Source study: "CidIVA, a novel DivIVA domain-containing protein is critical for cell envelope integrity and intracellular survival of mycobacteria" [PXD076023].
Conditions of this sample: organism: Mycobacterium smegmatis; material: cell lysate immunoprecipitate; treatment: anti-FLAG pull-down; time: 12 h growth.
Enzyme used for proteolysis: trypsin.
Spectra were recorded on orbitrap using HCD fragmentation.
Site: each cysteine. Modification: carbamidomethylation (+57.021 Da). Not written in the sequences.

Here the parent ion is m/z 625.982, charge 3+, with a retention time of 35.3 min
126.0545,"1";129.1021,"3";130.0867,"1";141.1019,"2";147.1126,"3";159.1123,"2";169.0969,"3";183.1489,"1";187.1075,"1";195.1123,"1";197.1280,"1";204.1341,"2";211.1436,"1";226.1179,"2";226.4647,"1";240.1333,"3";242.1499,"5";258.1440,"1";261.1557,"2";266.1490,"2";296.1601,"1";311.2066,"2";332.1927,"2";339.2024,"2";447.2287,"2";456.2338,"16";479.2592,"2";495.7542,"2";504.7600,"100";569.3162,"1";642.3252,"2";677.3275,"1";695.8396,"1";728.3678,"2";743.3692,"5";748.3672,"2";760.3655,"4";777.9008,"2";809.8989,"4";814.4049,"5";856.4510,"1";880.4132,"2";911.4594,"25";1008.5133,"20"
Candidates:
* GSLVEM[Oxidation]RPDDLAAQMVK (confidence 0.50)
* GSLVEMRPDDLAAQM[Oxidation]VK (confidence 0.40)
Annotation for the leading candidate: y1 (147.1126), y9++ (495.7542), y12++ (695.8396), y13++ (760.3655), y14++ (809.8989), b3 (258.1440), y1-H2O (129.1021), y1-NH3 (130.0867), y13-CH4SO++ (728.3678), y14-CH4SO++ (777.9008), b3-H2O (240.1333), b4-H2O (339.2024), b13-H2O++ (677.3275)
Probably co-isolated: AGLPPATYFAGGK (2+, m/z 625.33): y2 (204.1341), b3 (242.1499), y3 (261.1557), y4 (332.1927), y5 (479.2592), y6 (642.3252), y7 (743.3692), y8 (814.4049), y9 (911.4594), y10 (1008.5133)